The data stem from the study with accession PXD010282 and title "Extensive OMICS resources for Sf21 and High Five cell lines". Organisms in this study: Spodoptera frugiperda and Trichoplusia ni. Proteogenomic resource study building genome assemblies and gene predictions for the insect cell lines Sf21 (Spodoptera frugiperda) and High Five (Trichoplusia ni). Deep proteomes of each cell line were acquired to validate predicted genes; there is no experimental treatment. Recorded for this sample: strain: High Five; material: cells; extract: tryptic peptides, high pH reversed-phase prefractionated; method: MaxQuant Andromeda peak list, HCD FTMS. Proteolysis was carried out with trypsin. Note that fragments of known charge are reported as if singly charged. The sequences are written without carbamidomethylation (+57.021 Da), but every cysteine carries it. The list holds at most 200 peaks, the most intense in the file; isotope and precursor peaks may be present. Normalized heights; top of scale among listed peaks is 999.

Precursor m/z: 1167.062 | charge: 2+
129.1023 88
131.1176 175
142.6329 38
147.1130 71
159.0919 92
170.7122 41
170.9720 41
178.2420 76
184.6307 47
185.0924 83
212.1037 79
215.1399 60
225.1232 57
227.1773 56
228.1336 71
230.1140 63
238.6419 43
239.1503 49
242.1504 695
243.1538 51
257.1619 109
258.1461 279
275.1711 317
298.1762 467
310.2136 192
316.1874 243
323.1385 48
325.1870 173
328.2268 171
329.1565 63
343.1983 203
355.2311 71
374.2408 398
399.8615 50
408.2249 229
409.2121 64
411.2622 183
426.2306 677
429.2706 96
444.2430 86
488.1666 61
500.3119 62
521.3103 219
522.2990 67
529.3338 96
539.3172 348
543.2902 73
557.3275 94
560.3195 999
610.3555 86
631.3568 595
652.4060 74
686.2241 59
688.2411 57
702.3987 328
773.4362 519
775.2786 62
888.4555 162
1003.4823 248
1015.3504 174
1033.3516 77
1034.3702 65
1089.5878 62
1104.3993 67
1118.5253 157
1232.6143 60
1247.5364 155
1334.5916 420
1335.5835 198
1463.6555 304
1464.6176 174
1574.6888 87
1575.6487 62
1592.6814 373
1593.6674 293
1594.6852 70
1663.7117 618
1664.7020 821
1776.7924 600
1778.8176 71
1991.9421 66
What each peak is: y1 +K (147.1130), y2 +Q (275.1711), y3 +V (374.2408), y4 +W (560.3195), y5 +A (631.3568), y6 +A (702.3987), y7 +A (773.4362), y8 +D (888.4555), y9 +D (1003.4823), y10 +D (1118.5253), y11 +E (1247.5364), y12 +S (1334.5916), y13 +E (1463.6555), y14 +E (1592.6814), y15 +A (1663.7117), y16 +L (1776.7924), b2 +LQ (242.1504), b3 +T (343.1983), b4 +T (444.2430), b5 +L (557.3275), y1-H2O (129.1023), y2-H2O (257.1619), y2-NH3 (258.1461), y4-NH3 (543.2902), y14-H2O (1574.6888), y14-NH3 (1575.6487), b2-NH3 (225.1232), b3-H2O (325.1870), b4-H2O (426.2306), b5-H2O (539.3172), b6-H2O (652.4060), a5 (529.3338), internal QT-H2O (212.1037), internal TL (215.1399), internal LL (227.1773), internal VQ (228.1336), internal QT (230.1140), internal TTL-H2O (298.1762), internal TTL (316.1874), internal TTLL (429.2706), Imm-W (159.0919), b2 13C (243.1538), y12 13C (1335.5835), y15 13C (1664.7020)
Shortlist:
* LQTTLLAEESEDDDAAAWVQK	almost certain
Modified residues: none; Theoretical neutral mass: 2332.1071 Da; Backbone bonds with an ion: 19 of 20; Source protein: U4/U6.U5 tri-snRNP-associated protein 1 (LOC113497625, A0A7E5VXF9); Taxon: Trichoplusia ni